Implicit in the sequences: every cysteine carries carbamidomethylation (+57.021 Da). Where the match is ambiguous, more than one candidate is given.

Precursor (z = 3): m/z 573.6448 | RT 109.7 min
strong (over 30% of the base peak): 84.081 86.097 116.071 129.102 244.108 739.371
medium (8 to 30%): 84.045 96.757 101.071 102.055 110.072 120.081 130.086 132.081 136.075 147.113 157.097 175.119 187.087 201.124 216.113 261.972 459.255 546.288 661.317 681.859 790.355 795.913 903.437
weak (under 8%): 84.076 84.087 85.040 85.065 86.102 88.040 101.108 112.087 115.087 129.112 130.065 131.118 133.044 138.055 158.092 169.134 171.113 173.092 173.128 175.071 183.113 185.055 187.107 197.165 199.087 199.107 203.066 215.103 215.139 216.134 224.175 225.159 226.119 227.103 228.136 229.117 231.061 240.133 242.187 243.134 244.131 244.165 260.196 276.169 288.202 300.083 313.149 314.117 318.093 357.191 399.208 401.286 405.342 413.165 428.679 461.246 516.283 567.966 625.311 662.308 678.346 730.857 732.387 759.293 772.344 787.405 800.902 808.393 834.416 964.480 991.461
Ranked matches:
#1 KLDIERPSYTNLNR (confidence 0.99)
Modifications: none
Calculated monoisotopic mass: 1717.9111 Da
Mass error: +0.8 ppm
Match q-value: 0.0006
Ion assignments:
y1: 175.119
y4: 516.283
y8: 964.480
y10 2+: 625.311
y11 2+: 681.859
y12 2+: 739.371
y13 2+: 795.913
b2: 242.187
y1-NH3: 158.092
y12-NH3 2+: 730.857
y13-NH3 2+: 787.405
b2-H2O: 224.175
b2-NH3: 225.159
a1: 101.108
precursor-NH3 3+: 567.966
E-H2O immonium: 84.045
K-NH3 immonium: 84.081
L/I immonium: 86.097
D immonium: 88.040
E immonium: 102.055
R-NH3 immonium: 112.087
R immonium: 129.112
Y immonium: 136.075
Likely co-fragmented peptide: GWLEDSPNTK/2 at m/z 573.78, with y1 147.113, b2 244.108, b3 357.191, y4 459.255, y5 546.288, y6 661.317, y7 790.355, y8 903.437

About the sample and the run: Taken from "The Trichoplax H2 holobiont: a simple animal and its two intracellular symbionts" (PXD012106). The analysed material came from Trichoplax sp. H2. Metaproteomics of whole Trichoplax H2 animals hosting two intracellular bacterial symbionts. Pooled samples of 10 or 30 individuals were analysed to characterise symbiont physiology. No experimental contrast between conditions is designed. Recorded for this sample: material: whole animals. Protein cleavage by trypsin. These are HCD spectra acquired on Q Exactive.